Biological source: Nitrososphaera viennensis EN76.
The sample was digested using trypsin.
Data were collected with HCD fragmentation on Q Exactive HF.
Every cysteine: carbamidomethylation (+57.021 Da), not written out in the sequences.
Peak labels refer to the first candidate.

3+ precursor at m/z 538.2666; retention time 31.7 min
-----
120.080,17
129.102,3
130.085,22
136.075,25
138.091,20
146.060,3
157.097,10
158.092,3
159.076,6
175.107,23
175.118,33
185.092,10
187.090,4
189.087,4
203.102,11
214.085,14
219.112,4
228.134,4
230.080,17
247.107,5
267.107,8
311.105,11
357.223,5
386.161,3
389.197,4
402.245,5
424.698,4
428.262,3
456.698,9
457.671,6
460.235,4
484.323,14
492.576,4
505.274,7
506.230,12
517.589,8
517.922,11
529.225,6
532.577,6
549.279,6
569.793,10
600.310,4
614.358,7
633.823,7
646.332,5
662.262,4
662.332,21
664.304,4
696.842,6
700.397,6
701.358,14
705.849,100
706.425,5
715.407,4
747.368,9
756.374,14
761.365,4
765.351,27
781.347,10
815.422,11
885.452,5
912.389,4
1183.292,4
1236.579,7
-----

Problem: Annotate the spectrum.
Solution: 175.118 y1, 505.274 y8^2, 569.793 y9^2, 633.823 y10^2, 705.849 y12^2, 756.374 y13^2, 203.102 b2, 662.332 b12^2, 158.092 y1-NH3, 696.842 y12-H2O^2, 747.368 y13-H2O^2, 185.092 b2-H2O, 175.107 a2, 189.087 int TS, 357.223 int RVT, 136.075 imm. Y

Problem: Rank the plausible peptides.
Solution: {"TTSGQEYIRVTSDR": "99%"}

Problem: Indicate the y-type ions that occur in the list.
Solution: y1, y8, y9, y10, y12 and y13.

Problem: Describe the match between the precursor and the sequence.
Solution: The theoretical value, m/z 538.2690, yields a relative error of -4.5 ppm.